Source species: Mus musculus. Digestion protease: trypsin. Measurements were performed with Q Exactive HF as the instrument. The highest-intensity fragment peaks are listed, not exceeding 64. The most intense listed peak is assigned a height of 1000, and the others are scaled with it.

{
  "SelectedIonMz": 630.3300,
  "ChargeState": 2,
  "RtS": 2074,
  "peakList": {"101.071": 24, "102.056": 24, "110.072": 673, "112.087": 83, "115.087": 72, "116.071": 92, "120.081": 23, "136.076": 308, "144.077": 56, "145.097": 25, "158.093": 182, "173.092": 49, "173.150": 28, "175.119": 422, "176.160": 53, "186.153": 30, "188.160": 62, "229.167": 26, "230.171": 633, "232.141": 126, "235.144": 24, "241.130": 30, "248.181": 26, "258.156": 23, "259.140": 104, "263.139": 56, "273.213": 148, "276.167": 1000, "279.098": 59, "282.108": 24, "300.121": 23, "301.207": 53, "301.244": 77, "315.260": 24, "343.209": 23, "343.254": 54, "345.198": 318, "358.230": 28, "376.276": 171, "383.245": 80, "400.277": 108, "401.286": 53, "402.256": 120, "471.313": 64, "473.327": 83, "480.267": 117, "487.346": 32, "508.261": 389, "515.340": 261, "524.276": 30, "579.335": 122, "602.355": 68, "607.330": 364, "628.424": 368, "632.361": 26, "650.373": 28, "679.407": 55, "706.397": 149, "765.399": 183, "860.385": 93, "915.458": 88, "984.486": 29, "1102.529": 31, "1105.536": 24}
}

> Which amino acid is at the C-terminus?
R = arginine.

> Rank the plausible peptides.
1. (tmt)-DYVVYDTR	0.99

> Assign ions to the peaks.
y1: 175.119
y2: 276.167
y7: 915.458
b1: 345.198
b2: 508.261
b3: 607.330
b4: 706.397
b6: 984.486
y1-NH3: 158.093
y2-H2O: 258.156
y2-NH3: 259.140
a2: 480.267
a3: 579.335
int(YV-CO): 235.144
int(YV): 263.139
int(YD): 279.098
R-NH3 immonium: 112.087
Y immonium: 136.076
intact tag: 230.171

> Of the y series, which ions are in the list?
y1, y2 and y7.